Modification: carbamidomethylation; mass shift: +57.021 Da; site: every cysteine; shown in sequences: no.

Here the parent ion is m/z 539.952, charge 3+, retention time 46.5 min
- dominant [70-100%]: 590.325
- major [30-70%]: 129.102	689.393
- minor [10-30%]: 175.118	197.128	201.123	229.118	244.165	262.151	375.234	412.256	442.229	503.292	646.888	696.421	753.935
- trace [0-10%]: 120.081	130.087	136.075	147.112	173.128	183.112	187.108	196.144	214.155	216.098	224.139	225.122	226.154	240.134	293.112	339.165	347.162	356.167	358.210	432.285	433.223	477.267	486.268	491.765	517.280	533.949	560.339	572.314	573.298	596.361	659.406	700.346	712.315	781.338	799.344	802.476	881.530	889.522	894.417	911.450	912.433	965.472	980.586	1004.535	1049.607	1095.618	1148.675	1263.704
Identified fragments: 175.12 y1, 262.15 y2, 375.23 y3, 503.29 y4, 590.33 y5, 689.39 y6, 802.48 y7, 1004.54 y9, 358.21 y3-NH3, 486.27 y4-NH3, 572.31 y5-H2O, 573.30 y5-NH3, 224.14 b2-H2O, 225.12 b2-NH3, 339.17 b3-H2O, 712.32 b6-NH3, 356.17 b6-H2O 2+, 799.34 b7-NH3, 911.45 b8-H2O, 912.43 b8-NH3, 214.16 a2, 533.95 precursor-H2O 3+, 173.13 int. SL-CO, 183.11 int. SL-H2O, 187.11 int. VS, 201.12 int. SL, 216.10 int. SQ, 229.12 int. LD
Top candidate: QLDEKDSLVSQLSR - 0.99
Formula: C67H116N20O26
Monoisotopic mass: 1616.8370 Da
Explained intensity: 54%
Bond coverage: 8 of 13
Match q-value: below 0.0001
Order taken from the database: Q1-K5, D6-S7

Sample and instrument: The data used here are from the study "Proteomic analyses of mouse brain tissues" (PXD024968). Taxonomy: Mus musculus. Tissue proteins run briefly into an SDS-PAGE gel, single band excised, trypsin digested; label-free shotgun LC-MS/MS on a Q Exactive HF; Mascot search against mouse SwissProt. Cleaved with trypsin. Instrument: Q Exactive HF (fragmentation by HCD).